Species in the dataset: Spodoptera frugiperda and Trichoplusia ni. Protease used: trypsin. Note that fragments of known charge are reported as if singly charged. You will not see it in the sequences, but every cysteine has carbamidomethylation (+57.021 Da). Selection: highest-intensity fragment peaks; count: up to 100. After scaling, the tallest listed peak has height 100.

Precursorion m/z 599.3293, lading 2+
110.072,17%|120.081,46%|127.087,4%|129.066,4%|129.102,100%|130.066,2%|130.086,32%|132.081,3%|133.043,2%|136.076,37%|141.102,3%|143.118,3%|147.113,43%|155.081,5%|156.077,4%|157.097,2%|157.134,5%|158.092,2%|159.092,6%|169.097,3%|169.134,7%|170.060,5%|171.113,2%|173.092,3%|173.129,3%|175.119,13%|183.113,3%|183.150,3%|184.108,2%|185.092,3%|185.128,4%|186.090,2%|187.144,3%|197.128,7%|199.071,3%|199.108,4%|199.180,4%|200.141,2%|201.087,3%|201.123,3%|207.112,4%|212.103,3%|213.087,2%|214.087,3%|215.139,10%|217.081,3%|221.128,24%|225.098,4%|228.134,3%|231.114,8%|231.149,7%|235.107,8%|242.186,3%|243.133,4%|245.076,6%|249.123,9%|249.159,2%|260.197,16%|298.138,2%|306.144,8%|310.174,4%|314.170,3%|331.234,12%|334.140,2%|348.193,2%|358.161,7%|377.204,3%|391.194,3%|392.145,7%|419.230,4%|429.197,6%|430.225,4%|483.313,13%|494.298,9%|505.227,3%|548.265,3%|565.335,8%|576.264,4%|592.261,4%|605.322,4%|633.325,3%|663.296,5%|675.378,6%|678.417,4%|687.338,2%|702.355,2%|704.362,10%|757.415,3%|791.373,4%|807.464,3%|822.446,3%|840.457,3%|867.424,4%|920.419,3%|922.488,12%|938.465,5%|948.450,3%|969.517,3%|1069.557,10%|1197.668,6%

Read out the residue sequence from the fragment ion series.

Precursor m/z = 599.3293, charge = 2+, neutral mass = 1196.644 Da.

y series, read from the C-terminus, starting from water plus a proton (19.018):
y1 147.113: +128.095 = K
y2 260.197: +113.084 = L/I
y3 331.234: +71.037 = A
y4 494.298: +163.064 = Y
y5 565.335: +71.037 = A
y6 678.417: +113.082 = L/I
y7 807.464: +129.047 = E
y8 922.488: +115.024 = D
y9 1069.557: +147.069 = F
MH+ exceeds the last y ion by 128.09, corresponding to K

b series read N-terminus first; origin at a proton (1.007):
b 391.194: +390.187 = a gap that this step does not resolve
b 633.325: +242.131 = a gap (could be E + L/I, or K + N, in either order)
b 704.362: +71.037 = A
b 867.424: +163.062 = Y
b 938.465: +71.041 = A
The last b ion falls 241.18 short of MH+ minus water, which corresponds to a gap (could be K + L/I, in either order)

KFDEIAYALK, calculated mass 1196.644 Da, is the peptide that was matched. Note that the steps do not separate L from I.

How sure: 99%
Ion assignments:
120.081: imm(F)
129.102: y1-H2O
130.086: y1-NH3
136.076: imm(Y)
147.113: y1
242.186: y2-H2O
260.197: y2
306.144: int(AYA)
314.170: int(EIA)
331.234: y3
348.193: int(IAY)
358.161: int(DEI)
391.194: b3
392.145: int(FDE)
419.230: int(IAYA)
429.197: int(DEIA)
494.298: y4
505.227: int(FDEI)
565.335: y5
633.325: b5
678.417: y6
687.338: b6-NH3
704.362: b6
807.464: y7
867.424: b7
922.488: y8
938.465: b8
1069.557: y9